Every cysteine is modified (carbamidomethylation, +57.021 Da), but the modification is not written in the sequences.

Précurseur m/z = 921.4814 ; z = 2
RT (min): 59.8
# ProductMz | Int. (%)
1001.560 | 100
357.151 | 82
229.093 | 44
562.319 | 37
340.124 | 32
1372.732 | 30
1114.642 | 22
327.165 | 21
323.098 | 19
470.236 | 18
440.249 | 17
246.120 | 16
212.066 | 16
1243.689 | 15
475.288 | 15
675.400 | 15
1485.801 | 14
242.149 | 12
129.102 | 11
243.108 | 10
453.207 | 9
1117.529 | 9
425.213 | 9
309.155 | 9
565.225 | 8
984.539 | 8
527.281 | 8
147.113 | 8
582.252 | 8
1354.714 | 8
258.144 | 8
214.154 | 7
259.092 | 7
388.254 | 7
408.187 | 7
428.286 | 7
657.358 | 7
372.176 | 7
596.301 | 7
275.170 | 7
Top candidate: NNQIEELPTQISSLQK
Probability: 99%
Alternative assignments: n/a
Elemental formula: C78H132N22O29 | Monoisotopic mass: 1840.9531 Da | Mass error: -2.6 ppm | Cleavages seen: 12 of 15 | Protein's organism: Homo sapiens | Neutral mass: 1840.948 Da
Peak annotations: 129.10 y1-H2O, 147.11 y1, 212.07 b2-NH3, 214.15 int. QI-CO, 229.09 b2, 242.15 int. QI, 243.11 int. NQ, 258.14 y2-NH3, 259.09 int. EE, 275.17 y2, 309.16 int. PTQ-H2O, 327.17 int. PTQ, 340.12 b3-NH3, 357.15 b3, 372.18 int. IEE, 388.25 y3, 440.25 int. LPTQ, 453.21 b4-NH3, 470.24 b4, 475.29 y4, 527.28 int. PTQIS, 562.32 y5, 582.25 b5-NH3, 675.40 y6, 984.54 y9-NH3, 1001.56 y9, 1114.64 y10, 1243.69 y11, 1354.71 y12-H2O, 1372.73 y12, 1485.80 y13

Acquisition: Organism of origin: Homo sapiens. Precursors were fragmented using HCD.